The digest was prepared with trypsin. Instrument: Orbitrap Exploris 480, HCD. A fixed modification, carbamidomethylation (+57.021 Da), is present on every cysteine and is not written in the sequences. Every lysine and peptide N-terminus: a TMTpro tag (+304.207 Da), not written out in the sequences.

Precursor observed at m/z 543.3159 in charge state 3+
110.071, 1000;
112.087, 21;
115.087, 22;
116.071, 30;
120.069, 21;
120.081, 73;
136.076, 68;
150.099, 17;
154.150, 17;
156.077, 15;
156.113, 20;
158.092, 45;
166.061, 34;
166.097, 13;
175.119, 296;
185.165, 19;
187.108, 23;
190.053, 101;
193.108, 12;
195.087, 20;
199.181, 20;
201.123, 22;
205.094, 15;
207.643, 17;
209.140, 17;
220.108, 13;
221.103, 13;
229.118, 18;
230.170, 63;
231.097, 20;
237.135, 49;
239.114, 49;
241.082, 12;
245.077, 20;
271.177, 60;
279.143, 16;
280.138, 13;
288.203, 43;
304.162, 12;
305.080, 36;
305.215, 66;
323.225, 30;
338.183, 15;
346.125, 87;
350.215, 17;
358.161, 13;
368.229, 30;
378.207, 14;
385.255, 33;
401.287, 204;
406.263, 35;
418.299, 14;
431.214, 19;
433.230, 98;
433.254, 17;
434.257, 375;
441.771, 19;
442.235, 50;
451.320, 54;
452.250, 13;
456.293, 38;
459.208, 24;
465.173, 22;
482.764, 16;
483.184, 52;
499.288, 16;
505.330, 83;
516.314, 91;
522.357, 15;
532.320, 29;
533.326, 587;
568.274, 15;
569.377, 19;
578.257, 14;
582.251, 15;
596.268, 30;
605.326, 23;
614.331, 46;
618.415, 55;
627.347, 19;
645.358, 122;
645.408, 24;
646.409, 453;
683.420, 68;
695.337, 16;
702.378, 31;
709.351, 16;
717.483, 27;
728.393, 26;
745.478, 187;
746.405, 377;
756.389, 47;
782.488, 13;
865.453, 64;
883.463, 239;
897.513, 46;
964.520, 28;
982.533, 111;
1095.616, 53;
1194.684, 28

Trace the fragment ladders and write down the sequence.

With a charge of 3+, the precursor at m/z 543.3159 amounts to 1626.926 Da as a neutral molecule.

y series (read from the C-terminus; start 19.018, water plus a proton):
y1 175.119: +156.101 = R
y2 288.203: +113.084 = L/I
y3 401.287: +113.084 = L/I
y4 516.314: +115.027 = D
y5 645.358: +129.044 = E
y6 746.405: +101.047 = T
y7 883.463: +137.058 = H
y8 982.533: +99.070 = V
y9 1095.616: +113.083 = L/I
y10 1194.684: +99.068 = V
From the last y ion to the whole peptide (MH+): 433.25 = E with the terminal +304.21

Starting from a proton (1.007), the b series reads from the N-terminus:
b1 434.257: +433.250 = E with the terminal +304.21
b2 533.326: +99.069 = V
b3 646.409: +113.083 = L/I
b4 745.478: +99.069 = V

Match: EVIVHTEDIIR, calculated mass 1626.927 Da. Note that the steps do not separate L from I.

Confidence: 99%
What each peak is:
ion	m/z
imm. H	110.071
b2	533.326
b3	646.409
y6	746.405
b1	434.257
y1	175.119
y7	883.463
y3	401.287
b4	745.478
y5	645.358
y8	982.533
y7-18^2+	433.230
y4	516.314
internal TED	346.125
a2	505.330
whole tag	305.215
y7-18	865.453
y2-17	271.177
a3	618.415
y9	1095.616
internal HTED	483.184
y7^2+	442.235
internal VH	237.135
internal HT	239.114
b8^2+	614.331
y1-17	158.092
y2	288.203
a1	406.263
y10	1194.684
y8-18	964.520
a4	717.483
y6-18	728.393
internal TEDI	459.208
b8-18^2+	605.326
internal DI-28	201.123
imm. R-17	112.087
internal ED	245.077
internal TE	231.097
b5^2+	441.771
y5-18	627.347
internal DI	229.118
internal VH-28	209.140
y8-18^2+	482.764
y4-17	499.288
internal VHT	338.183
internal EDI	358.161
internal HT-18	221.103